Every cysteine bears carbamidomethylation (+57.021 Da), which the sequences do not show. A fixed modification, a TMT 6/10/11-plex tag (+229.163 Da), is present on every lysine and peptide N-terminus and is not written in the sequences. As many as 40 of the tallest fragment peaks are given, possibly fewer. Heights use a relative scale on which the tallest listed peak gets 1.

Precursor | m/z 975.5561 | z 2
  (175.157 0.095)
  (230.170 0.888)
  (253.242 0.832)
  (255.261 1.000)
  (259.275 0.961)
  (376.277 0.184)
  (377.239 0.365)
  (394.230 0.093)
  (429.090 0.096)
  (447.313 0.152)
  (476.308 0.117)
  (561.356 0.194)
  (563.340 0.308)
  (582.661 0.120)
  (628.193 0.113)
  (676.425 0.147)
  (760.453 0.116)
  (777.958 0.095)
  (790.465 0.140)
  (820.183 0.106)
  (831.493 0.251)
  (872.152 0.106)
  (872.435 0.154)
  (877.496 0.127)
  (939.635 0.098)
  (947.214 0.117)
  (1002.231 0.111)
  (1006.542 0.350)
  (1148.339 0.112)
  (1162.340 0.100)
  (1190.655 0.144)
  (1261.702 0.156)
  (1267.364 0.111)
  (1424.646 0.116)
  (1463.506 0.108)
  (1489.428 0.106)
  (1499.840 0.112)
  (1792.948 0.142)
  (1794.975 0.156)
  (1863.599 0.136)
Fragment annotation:
y1 +K 376.277
y2 +A 447.313
y3 +N 561.356
y5 +AQ 760.453
y6 +A 831.493
b1 +F 377.239
b2 +V 476.308
b3 +S 563.340
b4 +L 676.425
b5 +N 790.465
b6 +S 877.496
b7 +E 1006.542
b9 +IA 1190.655
b10 +A 1261.702
cleaved tag 230.170
Interpretation: FVSLNSEIAAQNAK (0.99)
Mods: only the fixed ones
Elemental formula: C81[13C]8H146N20[15N]2O26
Calculated monoisotopic mass: 1949.0988 Da
Error: -0.6 ppm
Intensity explained: 41%
From protein: PID domain-containing protein (MGAL_10B082430, A0A8B6CF89)
Species: Mytilus galloprovincialis
Neutral mass: 1949.098 Da

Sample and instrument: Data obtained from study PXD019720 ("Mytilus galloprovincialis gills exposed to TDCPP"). Organism: Mytilus galloprovincialis. Experimental condition: run type: fraction series; material: gills; mixed conditions: control, solvent control (acetone) and TDCPP 10 µg/L at 7 and 28 days; extract: high pH reversed-phase peptide fraction; fraction: fraction 6. Digestion protease: trypsin. Instrument: LTQ Orbitrap Elite.